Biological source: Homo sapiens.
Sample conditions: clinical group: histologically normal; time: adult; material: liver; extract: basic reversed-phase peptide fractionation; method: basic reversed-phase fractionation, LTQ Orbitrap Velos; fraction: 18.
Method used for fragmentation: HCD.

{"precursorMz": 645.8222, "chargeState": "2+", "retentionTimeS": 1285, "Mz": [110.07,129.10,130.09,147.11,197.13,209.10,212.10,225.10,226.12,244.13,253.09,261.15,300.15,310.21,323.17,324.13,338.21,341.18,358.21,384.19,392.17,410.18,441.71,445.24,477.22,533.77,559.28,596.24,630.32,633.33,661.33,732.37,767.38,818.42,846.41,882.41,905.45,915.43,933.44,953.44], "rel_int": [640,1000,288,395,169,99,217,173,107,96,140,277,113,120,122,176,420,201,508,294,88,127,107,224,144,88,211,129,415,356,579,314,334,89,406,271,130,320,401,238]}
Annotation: {"147.11": "y1 +K", "261.15": "y2 +N", "358.21": "y3 +P", "445.24": "y4 +S", "559.28": "y5 +N", "630.32": "y6 +A", "767.38": "y7 +H", "384.19": "y7++", "882.41": "y8 +D", "441.71": "y8++", "953.44": "y9 +A", "477.22": "y9++", "533.77": "y10++ +L", "338.21": "b3 +[Gln->pyro-Glu]-QLL", "661.33": "b6 +ADH", "732.37": "b7 +A", "846.41": "b8 +N", "933.44": "b9 +S", "129.10": "y1-H2O", "130.09": "y1-NH3", "244.13": "y2-NH3", "341.18": "y3-NH3", "915.43": "b9-H2O", "197.13": "a2", "310.21": "a3", "633.33": "a6", "818.42": "a8", "905.45": "a9", "209.10": "internal HA", "212.10": "internal PN", "225.10": "internal DH-CO", "253.09": "internal DH", "300.15": "internal LAD", "324.13": "internal ADH", "410.18": "internal HANS", "110.07": "Imm-H"}
Candidate: [Gln->pyro-Glu]-QLLADHANSPNK (99%)
Modifications: cyclisation to pyroglutamate on the N-terminus
Molecular formula: C55H87N17O19
Error: -5.1 ppm
Matched intensity: 96%
Bonds covered: 10 of 11
Source protein: Trifunctional enzyme subunit alpha, mitochondrial (HADHA, P40939)
Residues: 748-759
Species: Homo sapiens
Precursor neutral mass: 1289.630 Da